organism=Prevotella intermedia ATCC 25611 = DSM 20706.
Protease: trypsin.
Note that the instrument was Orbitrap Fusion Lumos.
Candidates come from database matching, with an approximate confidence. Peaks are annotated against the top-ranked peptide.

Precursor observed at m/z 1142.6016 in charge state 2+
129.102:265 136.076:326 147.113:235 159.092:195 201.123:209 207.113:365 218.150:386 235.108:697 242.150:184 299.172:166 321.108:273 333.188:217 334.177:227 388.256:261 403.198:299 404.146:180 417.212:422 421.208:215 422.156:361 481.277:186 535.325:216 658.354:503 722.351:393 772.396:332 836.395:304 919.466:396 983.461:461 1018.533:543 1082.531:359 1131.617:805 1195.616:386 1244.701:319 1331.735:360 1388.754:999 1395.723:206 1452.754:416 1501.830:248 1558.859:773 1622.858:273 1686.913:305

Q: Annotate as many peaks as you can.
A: 722.351 y6, 836.395 y7, 983.461 y8, 1082.531 y9, 1195.616 y10, 1395.723 y12, 1452.754 y13, 1622.858 y15, 235.108 b2, 334.177 b3, 421.208 b4, 658.354 y6-CH4SO, 772.396 y7-CH4SO, 919.466 y8-CH4SO, 1018.533 y9-CH4SO, 1131.617 y10-CH4SO, 1244.701 y11-CH4SO, 1331.735 y12-CH4SO, 1388.754 y13-CH4SO, 1501.830 y14-CH4SO, 1558.859 y15-CH4SO, 1686.913 y16-CH4SO, 403.198 b4-H2O, 207.113 a2, 299.172 int(LQG), 136.076 immonium Y

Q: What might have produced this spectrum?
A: {"AYVSLQGLGSIIVFNPTTM(+15.99)TR": "very high"}

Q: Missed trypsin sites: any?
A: There are none.

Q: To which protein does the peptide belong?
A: Lipoprotein (CTM62_01800, A0A2D3L4U4), residues 142 to 162 (shared; other genes: 10).

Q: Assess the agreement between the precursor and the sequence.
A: Using the theoretical m/z of 1142.6039, one obtains an error of -2.0 ppm.

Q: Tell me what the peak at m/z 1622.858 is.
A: At m/z 1622.858: y15, corresponding to the last 15 residues (GLGSIIVFNPTTMTR), charge 1+.